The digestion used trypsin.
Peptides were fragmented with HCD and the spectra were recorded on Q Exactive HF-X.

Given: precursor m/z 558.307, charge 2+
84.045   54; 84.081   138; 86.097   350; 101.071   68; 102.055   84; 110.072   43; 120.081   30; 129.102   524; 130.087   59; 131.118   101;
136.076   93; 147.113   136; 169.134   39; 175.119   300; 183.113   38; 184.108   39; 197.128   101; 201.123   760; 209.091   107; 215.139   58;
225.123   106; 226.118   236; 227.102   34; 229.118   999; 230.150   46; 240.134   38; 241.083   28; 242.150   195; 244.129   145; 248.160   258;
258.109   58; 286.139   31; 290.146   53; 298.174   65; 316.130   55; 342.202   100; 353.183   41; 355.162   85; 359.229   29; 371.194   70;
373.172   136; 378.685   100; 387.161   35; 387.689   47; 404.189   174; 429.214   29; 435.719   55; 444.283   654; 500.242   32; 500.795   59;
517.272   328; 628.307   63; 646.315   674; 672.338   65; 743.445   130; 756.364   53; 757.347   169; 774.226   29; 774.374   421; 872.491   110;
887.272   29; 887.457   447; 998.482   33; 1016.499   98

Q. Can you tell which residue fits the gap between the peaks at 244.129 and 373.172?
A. The interval measures 129.043 and matches glutamate (E), residue mass 129.043.

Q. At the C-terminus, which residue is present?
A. It is lysine (K).

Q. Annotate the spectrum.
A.
84.045 → immonium E-H2O
84.081 → immonium K-NH3
86.097 → immonium L/I
102.055 → immonium E
129.102 → y1-H2O
130.087 → y1-NH3
147.113 → y1
226.118 → b2-H2O
227.102 → b2-NH3
230.150 → y2-H2O
244.129 → b2
248.160 → y2
298.174 → int. PVT
355.162 → b3-H2O
373.172 → b3
429.214 → int. EWI
444.283 → y4
500.795 → y8 2+
672.338 → b5
743.445 → y6
872.491 → y7

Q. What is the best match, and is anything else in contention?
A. DKEWIPVTK [99%]

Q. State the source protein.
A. Small ribosomal subunit protein uS5 (Rps2, P25444), residues 57 to 65.